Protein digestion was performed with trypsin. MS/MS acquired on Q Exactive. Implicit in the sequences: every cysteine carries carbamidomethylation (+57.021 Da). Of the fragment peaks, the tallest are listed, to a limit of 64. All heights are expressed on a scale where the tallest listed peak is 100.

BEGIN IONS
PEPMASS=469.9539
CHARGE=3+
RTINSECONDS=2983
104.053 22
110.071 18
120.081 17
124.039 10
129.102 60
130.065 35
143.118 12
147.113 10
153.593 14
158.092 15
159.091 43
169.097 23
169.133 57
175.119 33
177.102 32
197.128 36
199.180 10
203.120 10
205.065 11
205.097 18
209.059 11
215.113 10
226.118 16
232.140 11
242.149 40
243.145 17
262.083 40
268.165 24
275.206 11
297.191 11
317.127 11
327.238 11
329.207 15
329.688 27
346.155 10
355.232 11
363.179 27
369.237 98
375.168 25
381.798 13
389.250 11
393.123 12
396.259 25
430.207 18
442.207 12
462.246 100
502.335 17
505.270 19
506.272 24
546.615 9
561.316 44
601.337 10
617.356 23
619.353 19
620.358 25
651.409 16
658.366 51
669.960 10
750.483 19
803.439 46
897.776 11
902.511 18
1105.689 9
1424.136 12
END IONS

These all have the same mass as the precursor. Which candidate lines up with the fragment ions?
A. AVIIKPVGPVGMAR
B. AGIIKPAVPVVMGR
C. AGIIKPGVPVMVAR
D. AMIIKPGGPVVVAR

The answer is B, AGIIKPAVPVVMGR. Matched b and y ions by option: 1 for A, 11 for B, 3 for C and 1 for D.

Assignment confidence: 99%
What each peak is: imm(M) (104.053) | y_1-17 (158.092) | y_1 (175.119) | y_2-17 (215.113) | y_2 (232.140) | b_3 (242.149) | internal-PAV (268.165) | internal-KPA (297.191) | a_4 (327.238) | y_6^2+ (329.688) | y_3-17 (346.155) | b_4 (355.232) | y_3 (363.179) | internal-KPAV (396.259) | y_4 (462.246) | y_5 (561.316) | b_7 (651.409) | y_6 (658.366) | b_8 (750.483)
Further peaks fit a co-eluting peptide: LGGM[Oxidation]MVWDLNKK/3 at m/z 469.91, with y_1 (147.113) | y_2 (275.206) | b_4 (375.168) | y_3 (389.250) | y_4 (502.335) | y_5 (617.356) | y_6 (803.439)